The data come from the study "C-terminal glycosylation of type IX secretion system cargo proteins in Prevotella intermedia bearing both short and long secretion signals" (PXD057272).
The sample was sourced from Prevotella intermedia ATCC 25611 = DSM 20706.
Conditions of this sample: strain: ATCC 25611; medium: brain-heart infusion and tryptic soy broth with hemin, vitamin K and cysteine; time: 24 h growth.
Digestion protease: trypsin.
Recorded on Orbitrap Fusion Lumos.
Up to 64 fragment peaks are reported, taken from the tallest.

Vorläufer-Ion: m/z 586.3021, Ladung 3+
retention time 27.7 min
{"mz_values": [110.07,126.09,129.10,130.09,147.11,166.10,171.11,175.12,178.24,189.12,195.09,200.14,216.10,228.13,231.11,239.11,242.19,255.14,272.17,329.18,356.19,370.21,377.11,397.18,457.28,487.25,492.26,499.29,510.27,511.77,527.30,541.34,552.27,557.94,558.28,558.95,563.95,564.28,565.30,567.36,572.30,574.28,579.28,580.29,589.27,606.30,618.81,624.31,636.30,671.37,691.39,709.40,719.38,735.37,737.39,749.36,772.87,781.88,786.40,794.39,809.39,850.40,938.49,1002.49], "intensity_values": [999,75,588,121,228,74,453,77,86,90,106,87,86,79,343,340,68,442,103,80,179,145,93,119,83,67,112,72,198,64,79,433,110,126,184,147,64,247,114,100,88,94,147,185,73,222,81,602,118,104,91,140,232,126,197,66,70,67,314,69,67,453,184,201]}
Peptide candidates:
1. HTGTLNIK[Acetyl]DVDM[Oxidation]NIK	0.90
Modified residues: acetylation on K8 and oxidation on M12
Mass error: +1.1 ppm
Share of listed intensity explained: 56%
Backbone bonds with an ion: 11 of 14
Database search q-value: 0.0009
Stretches of unproven order: H1-T2, G3-T4, M12-N13
Fragment annotation: 110.07: imm(H), 126.09: imm(K(ac)-NH3), 129.10: y1-H2O, 130.09: y1-NH3, 147.11: y1, 200.14: int(LN-CO), 228.13: int(LN), 239.11: b2, 242.19: y2-H2O, 329.18: int(TLN), 377.11: int(DM[Oxidation]N), 397.18: b4, 457.28: y4-CH4SO, 492.26: b5-H2O, 510.27: b5, 511.77: b9^2+, 572.30: y5-CH4SO, 606.30: b6-H2O, 618.81: b11^2+, 624.31: b6, 636.30: y5, 671.37: y6-CH4SO, 709.40: a7, 719.38: b7-H2O, 735.37: y6, 737.39: b7, 749.36: b13^2+, 786.40: y7-CH4SO, 850.40: y7, 1002.49: y8-H2O